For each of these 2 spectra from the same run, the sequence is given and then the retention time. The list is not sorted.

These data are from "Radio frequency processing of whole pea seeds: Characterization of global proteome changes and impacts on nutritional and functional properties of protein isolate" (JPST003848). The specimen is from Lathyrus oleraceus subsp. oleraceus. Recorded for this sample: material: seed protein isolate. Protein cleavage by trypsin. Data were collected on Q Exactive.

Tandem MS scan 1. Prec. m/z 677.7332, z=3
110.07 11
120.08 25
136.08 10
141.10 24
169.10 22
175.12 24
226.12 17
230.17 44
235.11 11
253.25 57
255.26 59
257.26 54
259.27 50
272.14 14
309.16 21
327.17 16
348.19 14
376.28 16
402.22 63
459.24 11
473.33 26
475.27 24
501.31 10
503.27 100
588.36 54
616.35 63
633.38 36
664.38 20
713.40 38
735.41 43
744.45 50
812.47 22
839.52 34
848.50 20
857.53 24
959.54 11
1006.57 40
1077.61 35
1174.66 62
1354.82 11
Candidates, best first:
1. GDTIK(tmt)LPAGTIAYLVNR, 99%
Marked peaks:
110.07 11 ?
120.08 25 ?
136.08 10 imm. Y
141.10 24 ?
169.10 22 ?
175.12 24 y1
226.12 17 int. PAG
230.17 44 whole tag
235.11 11 ?
253.25 57 ?
255.26 59 ?
257.26 54 ?
259.27 50 ?
272.14 14 y2-NH3
309.16 21 ?
327.17 16 int. PAGT
348.19 14 int. IAY
376.28 16 ?
402.22 63 ?
459.24 11 ?
473.33 26 ?
475.27 24 ?
501.31 10 y4
503.27 100 ?
588.36 54 ?
616.35 63 ?
633.38 36 ?
664.38 20 y5
713.40 38 ?
735.41 43 y6
744.45 50 b5
812.47 22 ?
839.52 34 b6-H2O
848.50 20 y7
857.53 24 b6
959.54 11 ?
1006.57 40 y9
1077.61 35 y10
1174.66 62 y11
1354.82 11 ?
RT: 65.1 min

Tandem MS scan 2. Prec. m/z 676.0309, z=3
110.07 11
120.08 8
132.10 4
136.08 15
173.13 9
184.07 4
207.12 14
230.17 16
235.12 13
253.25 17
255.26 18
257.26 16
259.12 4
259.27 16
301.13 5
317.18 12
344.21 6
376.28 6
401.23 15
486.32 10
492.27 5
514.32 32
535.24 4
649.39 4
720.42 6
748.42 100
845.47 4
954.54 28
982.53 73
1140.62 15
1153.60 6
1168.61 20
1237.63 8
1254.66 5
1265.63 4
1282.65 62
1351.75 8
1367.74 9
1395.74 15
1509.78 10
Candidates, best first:
1. (tmt)-NGIYAPHWNINANSLL, 99%
Marked peaks:
110.07 11 imm. H
120.08 8 ?
132.10 4 y1
136.08 15 imm. Y
173.13 9 ?
184.07 4 ?
207.12 14 int. PH-CO
230.17 16 whole tag
235.12 13 int. PH
253.25 17 ?
255.26 18 ?
257.26 16 ?
259.12 4 ?
259.27 16 ?
301.13 5 int. WN
317.18 12 ?
344.21 6 b1
376.28 6 ?
401.23 15 b2
486.32 10 a3
492.27 5 ?
514.32 32 b3
535.24 4 int. PHWN
649.39 4 ?
720.42 6 a5
748.42 100 b5
845.47 4 b6
954.54 28 a7
982.53 73 b7
1140.62 15 a8
1153.60 6 ?
1168.61 20 b8
1237.63 8 ?
1254.66 5 a9
1265.63 4 b9-NH3
1282.65 62 b9
1351.75 8 ?
1367.74 9 a10
1395.74 15 b10
1509.78 10 b11
RT: 72.5 min